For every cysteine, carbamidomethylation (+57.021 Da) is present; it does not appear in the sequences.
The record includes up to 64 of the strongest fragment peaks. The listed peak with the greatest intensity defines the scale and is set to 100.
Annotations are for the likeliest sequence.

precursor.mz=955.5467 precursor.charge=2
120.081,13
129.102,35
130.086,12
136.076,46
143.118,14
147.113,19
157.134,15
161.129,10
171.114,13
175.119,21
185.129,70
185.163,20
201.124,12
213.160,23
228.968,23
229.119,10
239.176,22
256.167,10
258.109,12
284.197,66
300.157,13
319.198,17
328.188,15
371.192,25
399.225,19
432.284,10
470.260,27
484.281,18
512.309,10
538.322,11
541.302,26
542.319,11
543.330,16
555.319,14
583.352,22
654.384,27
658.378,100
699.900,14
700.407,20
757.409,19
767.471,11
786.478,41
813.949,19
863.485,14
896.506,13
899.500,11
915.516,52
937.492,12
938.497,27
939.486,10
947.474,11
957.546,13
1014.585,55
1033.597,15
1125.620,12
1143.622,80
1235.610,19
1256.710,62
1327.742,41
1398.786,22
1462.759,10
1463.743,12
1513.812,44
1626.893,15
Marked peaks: no assignments
Best hit: no reliable match
Precursor neutral mass: 1909.079 Da

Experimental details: Conditions of this sample: organism: Metallosphaera javensis and Candidatus Micrarchaeota ARM-1; material: whole cells; treatment: co-culture with symbiont ARM-1. Enzyme used for proteolysis: trypsin. These are HCD spectra acquired on Orbitrap Exploris 480.